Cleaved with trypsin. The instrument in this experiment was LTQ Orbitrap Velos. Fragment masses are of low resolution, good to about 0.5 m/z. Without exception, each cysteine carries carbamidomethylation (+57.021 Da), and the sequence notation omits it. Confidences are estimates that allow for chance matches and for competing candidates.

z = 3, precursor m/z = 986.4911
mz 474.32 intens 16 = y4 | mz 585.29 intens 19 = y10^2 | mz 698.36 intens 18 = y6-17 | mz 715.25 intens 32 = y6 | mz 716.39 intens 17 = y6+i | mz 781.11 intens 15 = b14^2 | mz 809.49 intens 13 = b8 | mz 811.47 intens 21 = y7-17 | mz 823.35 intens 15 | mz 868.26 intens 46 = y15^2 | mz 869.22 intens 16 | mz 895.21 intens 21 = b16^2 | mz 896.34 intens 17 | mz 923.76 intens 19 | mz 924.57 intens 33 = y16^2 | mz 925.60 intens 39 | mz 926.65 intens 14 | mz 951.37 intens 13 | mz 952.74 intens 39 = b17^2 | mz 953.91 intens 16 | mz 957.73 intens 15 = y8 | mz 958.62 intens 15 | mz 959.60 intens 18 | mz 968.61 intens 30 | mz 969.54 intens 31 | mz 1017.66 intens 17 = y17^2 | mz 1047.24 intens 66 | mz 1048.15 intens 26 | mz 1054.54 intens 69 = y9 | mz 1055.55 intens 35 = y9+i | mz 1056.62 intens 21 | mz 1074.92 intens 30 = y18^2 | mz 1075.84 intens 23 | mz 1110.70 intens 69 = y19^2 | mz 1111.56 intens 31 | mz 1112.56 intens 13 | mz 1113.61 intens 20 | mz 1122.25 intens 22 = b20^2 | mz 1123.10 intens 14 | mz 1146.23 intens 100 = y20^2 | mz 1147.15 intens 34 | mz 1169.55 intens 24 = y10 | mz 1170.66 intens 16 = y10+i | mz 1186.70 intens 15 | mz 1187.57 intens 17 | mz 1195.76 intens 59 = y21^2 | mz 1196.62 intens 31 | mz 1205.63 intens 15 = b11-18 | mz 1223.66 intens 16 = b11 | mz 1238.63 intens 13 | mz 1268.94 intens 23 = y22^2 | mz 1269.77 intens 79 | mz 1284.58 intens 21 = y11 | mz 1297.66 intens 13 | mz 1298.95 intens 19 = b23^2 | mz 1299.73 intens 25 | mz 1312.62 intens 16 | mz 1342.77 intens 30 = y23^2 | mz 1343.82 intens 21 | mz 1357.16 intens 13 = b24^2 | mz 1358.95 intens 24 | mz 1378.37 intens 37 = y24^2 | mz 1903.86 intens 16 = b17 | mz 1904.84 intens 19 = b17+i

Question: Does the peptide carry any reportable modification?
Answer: No modifications to list.

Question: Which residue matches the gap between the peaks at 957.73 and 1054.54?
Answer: A residue mass of 97.05, that of proline (P), matches the observed gap of 96.81.

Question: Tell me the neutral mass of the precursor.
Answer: 2956.451 Da, found by subtracting 1.00728 from the m/z and multiplying the difference by 3.

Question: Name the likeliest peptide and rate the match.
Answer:
* TTAFFVAADWLAEHIDDPEIQILDAR | 99%

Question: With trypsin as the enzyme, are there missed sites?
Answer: No site was missed.

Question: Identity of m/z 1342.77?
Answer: The m/z 1342.77 peak is y23^2, meaning the last 23 residues (FFVAADWLAEHIDDPEIQILDAR), charge 2+.

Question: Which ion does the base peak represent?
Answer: What appears at m/z 1146.23 is y20^2, namely the last 20 residues (AADWLAEHIDDPEIQILDAR), charge 2+.